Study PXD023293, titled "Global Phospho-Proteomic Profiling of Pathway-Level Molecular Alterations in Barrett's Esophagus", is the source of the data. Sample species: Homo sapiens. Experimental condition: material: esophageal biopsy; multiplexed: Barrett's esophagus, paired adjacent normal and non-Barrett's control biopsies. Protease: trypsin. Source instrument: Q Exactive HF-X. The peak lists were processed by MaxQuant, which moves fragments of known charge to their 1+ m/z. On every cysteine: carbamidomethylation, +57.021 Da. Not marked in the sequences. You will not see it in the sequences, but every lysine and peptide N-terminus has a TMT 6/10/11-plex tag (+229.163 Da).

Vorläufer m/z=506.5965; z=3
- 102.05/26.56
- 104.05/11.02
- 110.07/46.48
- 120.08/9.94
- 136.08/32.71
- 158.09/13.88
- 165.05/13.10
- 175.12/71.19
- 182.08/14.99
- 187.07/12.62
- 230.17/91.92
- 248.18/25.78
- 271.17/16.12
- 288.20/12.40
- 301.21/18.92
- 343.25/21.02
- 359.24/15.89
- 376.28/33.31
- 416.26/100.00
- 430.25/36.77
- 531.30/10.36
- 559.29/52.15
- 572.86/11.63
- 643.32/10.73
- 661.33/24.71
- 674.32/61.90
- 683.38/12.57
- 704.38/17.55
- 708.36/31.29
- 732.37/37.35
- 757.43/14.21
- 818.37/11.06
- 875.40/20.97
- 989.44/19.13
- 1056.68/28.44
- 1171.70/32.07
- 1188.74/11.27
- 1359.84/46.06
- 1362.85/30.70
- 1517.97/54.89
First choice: AEEDSGGNLGALR
Conf.: confident, 99%
Molecular formula: C59[13C]4H105N18[15N]O24; Bond coverage: 12 of 12; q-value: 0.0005; Protein match: RasGAP-activating-like protein 1 (RASAL1, O95294); Protein positions: 239-251; Taxon: Homo sapiens
Ion assignments:
175.12 y1
288.20 y2
359.24 y3
416.26 y4
757.43 y8
301.21 b1
430.25 b2
559.29 b3
674.32 b4
818.37 b6
875.40 b7
989.44 b8
158.09 y1-NH3
271.17 y2-NH3
683.38 y7-NH3
531.30 a3
102.05 imm E
230.17 cleaved tag